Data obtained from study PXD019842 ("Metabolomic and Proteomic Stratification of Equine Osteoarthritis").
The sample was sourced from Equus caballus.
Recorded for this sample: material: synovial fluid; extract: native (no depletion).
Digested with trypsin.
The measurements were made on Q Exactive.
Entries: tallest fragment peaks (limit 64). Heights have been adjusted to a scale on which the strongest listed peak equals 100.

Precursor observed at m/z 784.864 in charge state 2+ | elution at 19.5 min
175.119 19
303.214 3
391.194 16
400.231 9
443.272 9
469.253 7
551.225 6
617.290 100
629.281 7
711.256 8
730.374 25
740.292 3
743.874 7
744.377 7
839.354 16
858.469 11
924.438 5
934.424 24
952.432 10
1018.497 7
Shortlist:
1. VGSRC[Trioxidation]C[Carbamidomethyl]KLPESER | 85%
Matched intensity: 86%
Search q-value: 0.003
Residues whose order the peaks leave open: V1-R4, P9-E10, S11-E12
Ion assignments: y1+ (175.12), y3+ (391.19), b4+ (400.23), b5+ (551.23), y5+ (617.29), b6+ (711.26), y6+ (730.37), b7+ (839.35), y7+ (858.47), a8+ (924.44), b8-H2O+ (934.42), b8+ (952.43), y8+ (1018.50)